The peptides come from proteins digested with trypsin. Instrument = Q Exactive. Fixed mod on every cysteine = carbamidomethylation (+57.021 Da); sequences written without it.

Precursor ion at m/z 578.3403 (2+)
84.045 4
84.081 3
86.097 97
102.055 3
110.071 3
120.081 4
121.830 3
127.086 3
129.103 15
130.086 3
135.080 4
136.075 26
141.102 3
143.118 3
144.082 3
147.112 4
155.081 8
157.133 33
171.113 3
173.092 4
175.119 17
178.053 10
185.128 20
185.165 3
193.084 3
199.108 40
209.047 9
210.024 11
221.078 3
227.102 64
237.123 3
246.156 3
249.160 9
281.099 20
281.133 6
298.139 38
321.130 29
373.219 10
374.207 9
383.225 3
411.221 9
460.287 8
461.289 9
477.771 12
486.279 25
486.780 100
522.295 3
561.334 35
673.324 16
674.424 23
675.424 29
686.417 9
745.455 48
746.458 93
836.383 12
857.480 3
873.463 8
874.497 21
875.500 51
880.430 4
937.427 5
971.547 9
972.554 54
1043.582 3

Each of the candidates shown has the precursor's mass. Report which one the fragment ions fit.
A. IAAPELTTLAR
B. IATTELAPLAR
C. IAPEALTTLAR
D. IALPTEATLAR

C

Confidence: 99%
Annotated peaks:
  84.045 immonium E-H2O
  86.097 immonium L/I
  102.055 immonium E
  157.133 a(2)
  175.119 y(1)
  185.128 b(2)
  246.156 y(2)
  298.139 APE internal
  411.221 b(4)
  460.287 y(4)
  486.279 y(9)(2+)
  561.334 y(5)
  674.424 y(6)
  745.455 y(7)
  874.497 y(8)
  971.547 y(9)